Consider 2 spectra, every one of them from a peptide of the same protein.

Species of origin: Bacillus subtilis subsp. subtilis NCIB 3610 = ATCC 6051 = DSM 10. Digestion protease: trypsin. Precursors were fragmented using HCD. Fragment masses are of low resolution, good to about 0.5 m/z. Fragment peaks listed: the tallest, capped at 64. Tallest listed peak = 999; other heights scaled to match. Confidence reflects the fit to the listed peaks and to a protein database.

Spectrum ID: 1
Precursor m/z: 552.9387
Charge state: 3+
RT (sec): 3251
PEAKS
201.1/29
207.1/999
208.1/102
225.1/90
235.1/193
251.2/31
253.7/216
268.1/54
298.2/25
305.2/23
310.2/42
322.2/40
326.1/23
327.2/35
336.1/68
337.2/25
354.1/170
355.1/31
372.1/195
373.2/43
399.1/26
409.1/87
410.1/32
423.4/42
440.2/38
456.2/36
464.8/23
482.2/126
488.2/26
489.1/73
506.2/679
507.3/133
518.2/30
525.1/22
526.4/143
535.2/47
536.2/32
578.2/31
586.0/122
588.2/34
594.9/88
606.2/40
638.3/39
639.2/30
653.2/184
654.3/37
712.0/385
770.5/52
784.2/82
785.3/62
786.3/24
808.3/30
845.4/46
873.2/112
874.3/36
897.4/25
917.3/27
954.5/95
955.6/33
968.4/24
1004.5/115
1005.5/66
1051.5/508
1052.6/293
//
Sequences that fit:
1) SFFSHPGLMFPSFR	firm
Fragment ions: {"a2": 207.1, "b2": 235.1, "y4^2": 253.7, "y2": 322.2, "y5^2": 327.2, "a3": 354.1, "b7-H2O^2 or b7-NH3^2": 372.1, "y3": 409.1, "y3 isotope": 410.1, "y4-H2O": 488.2, "y4": 506.2, "y4 isotope": 507.3, "y9^2": 526.4, "a5": 578.2, "b5-H2O": 588.2, "y10^2": 594.9, "b5": 606.2, "y11^2": 638.3, "y5": 653.2, "y5 isotope": 654.3, "y12^2": 712.0, "y6": 784.2, "b8": 873.2, "b8 isotope": 874.3, "y7": 897.4, "y8": 954.5, "y8 isotope": 955.6, "b9": 1004.5, "b9 isotope": 1005.5, "y9": 1051.5, "y9 isotope": 1052.6}

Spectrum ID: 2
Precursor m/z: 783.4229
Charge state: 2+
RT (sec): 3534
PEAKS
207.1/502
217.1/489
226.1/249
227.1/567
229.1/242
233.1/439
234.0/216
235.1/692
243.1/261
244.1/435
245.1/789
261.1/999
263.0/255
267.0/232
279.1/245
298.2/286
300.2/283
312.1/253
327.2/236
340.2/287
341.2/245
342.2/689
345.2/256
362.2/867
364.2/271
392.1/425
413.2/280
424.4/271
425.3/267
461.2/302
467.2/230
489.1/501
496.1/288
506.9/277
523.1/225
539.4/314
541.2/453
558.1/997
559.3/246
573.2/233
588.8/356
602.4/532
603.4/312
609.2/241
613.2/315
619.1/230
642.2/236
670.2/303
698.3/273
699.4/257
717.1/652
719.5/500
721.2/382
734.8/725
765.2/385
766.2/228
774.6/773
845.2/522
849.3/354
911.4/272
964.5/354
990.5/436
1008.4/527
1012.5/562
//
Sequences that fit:
1) PPFFIDKYPVTNK	firm
Fragment ions: {"y2-H2O": 243.1, "y2": 261.1, "b3": 342.2, "y3": 362.2, "y4": 461.2, "b4": 489.1, "y9^2": 539.4, "y5": 558.1, "y5 isotope": 559.3, "b5": 602.4, "b6": 717.1, "y6": 721.2, "y12^2": 734.8, "parent-H2O^2": 774.6, "b7": 845.2, "y7": 849.3, "y8": 964.5, "b8": 1008.4}

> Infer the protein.
Uncharacterized protein YfmG (yfmG, O34722).

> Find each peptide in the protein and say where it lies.
PPFFIDKYPVTNK (241-253), SFFSHPGLMFPSFR (435-448).

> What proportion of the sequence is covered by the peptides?
6% of the protein: 27 of 487 residues.